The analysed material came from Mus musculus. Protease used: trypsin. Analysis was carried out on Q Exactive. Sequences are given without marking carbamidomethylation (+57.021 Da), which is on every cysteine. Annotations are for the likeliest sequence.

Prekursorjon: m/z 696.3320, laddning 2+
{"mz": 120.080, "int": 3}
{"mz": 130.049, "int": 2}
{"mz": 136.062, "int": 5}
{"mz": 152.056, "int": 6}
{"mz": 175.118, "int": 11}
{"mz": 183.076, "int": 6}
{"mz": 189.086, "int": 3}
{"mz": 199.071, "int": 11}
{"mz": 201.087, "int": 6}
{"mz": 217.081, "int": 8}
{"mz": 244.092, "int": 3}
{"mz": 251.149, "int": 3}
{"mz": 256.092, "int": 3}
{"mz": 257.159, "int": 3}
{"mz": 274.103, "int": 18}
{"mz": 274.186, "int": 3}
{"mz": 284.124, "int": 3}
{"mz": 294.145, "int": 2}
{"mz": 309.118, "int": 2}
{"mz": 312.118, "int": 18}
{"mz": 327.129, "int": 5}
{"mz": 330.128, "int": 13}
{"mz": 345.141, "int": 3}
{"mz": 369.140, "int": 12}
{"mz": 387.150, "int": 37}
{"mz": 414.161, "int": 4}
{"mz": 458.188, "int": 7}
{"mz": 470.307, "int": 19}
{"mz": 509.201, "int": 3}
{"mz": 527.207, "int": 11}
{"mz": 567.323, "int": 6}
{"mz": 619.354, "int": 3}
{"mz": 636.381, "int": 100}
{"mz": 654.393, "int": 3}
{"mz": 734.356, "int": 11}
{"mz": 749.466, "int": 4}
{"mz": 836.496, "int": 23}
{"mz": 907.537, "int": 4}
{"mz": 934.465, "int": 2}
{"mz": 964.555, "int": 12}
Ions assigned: y1 175.118, b2-H2O 183.076, int SE-CO 189.086, int SE-H2O 199.071, b2 201.087, int SE 217.081, int SEG-H2O 256.092, y2-NH3 257.159, int SEG 274.103, y2 274.186, b3-H2O 312.118, b3 330.128, int SEGA 345.141, b4-H2O 369.140, b4 387.150, b5 458.188, y4 470.307, b6-H2O 527.207, y6-H3PO4 636.381, y6 734.356, y7-H3PO4 749.466, y8-H3PO4 836.496, y9-H3PO4 907.537, y8 934.465, y10-H3PO4 964.555
Potential peptides:
* [Acetyl]-ASEGASIPS[Phospho]PVVR | very strong
Modifications: acetylation on the N-terminus and phosphorylation on S9
Elemental formula: C56H95N16O23P
Error: +0.1 ppm
Explained intensity: 87%
Backbone bonds with an ion: 8 of 12
Neutral mass: 1390.649 Da
Order not fixed by the main ion series: A1-S2, S6-I7, P8-S9, P10-V11